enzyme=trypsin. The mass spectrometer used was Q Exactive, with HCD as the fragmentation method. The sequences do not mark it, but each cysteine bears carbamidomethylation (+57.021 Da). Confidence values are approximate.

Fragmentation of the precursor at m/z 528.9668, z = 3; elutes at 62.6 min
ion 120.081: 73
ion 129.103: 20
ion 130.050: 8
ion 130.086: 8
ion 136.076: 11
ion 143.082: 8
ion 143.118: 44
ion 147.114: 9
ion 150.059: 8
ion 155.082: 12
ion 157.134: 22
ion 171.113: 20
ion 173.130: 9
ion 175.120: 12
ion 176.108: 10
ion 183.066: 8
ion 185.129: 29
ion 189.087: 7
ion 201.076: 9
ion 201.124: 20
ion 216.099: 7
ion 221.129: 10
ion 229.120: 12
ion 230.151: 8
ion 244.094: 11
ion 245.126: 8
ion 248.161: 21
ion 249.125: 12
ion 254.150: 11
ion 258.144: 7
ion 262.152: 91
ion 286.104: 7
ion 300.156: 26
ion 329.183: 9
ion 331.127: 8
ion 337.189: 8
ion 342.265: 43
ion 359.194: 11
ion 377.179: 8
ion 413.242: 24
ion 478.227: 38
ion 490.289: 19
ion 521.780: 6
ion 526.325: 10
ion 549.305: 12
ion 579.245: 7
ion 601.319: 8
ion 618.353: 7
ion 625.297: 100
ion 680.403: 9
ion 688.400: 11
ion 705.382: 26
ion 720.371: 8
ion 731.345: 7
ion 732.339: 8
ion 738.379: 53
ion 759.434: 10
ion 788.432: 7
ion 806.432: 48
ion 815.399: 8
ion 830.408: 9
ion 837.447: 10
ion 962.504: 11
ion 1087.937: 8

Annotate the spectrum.
147.114 y1; 248.161 y2; 490.289 y4; 618.353 y5; 705.382 y6; 806.432 y7; 185.129 b2; 413.242 b4; 526.325 b5; 680.403 b7; 129.103 y1-H2O; 130.086 y1-NH3; 230.151 y2-H2O; 359.194 y3-H2O; 601.319 y5-NH3; 521.780 y10-NH3++; 157.134 a2; 254.150 int PGV; 258.144 int GVT; 300.156 int ALD; 329.183 int SQL

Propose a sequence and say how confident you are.
IALDLPGVTSQLETK
Match confidence: very high, 99%
Alternative assignments: none in contention

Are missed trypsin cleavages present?
No missed cleavages.

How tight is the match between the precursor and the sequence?
The m/z calculates to 528.9663, so the error is +1.0 ppm.

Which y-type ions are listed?
y1, y2, y4, y5, y6 and y7.

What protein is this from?
Type IV pilus biogenesis protein PilQ (pilQ, Q87V13, Pseudomonas syringae), residues 80 to 94.